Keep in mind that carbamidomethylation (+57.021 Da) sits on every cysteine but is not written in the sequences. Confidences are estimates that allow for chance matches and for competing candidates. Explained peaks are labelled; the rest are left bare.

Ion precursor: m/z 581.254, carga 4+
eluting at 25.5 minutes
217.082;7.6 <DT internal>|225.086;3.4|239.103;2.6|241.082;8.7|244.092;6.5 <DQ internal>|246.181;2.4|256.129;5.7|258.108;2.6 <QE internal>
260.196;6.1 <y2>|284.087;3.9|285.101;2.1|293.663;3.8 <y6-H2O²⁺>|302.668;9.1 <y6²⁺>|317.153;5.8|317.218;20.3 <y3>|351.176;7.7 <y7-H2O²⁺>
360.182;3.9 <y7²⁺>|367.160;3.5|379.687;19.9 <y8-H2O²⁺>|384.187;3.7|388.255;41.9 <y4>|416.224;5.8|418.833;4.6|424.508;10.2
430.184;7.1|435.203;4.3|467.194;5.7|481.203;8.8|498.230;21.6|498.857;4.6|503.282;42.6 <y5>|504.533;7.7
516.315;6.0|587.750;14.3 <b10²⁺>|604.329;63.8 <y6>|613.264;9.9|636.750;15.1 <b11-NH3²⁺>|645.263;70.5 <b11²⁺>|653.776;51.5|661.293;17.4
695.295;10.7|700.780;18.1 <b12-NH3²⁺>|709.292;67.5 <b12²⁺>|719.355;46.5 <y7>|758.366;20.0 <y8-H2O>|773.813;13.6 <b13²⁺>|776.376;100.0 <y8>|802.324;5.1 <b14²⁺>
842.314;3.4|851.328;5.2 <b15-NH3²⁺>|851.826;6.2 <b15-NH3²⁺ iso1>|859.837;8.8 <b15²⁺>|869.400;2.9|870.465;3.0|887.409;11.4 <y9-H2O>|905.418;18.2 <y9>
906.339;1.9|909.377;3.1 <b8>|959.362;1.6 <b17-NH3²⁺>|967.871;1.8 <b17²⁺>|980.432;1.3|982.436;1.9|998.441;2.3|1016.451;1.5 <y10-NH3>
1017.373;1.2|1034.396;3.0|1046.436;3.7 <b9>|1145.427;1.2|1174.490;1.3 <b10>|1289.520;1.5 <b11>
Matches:
#1 KDQGGYT(fo)MHQDQEGDTDAGLK: medium, 65%
#2 (fo)-KDQGGYTMHQDQEGDTDAGLK: very low, 15%
These differ only in where the modification sits.
Precursor neutral mass: 2320.987 Da

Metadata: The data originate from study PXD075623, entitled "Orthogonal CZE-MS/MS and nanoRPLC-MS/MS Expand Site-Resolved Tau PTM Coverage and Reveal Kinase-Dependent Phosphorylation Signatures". The sample was sourced from Homo sapiens. Experimental condition: material: recombinant tau protein; treatment: GSK3β in vitro phosphorylation; tau isoform: 2N4R. Peptides were generated by digestion with trypsin. Fragmentation was carried out by HCD, with Orbitrap Exploris 480 as the instrument.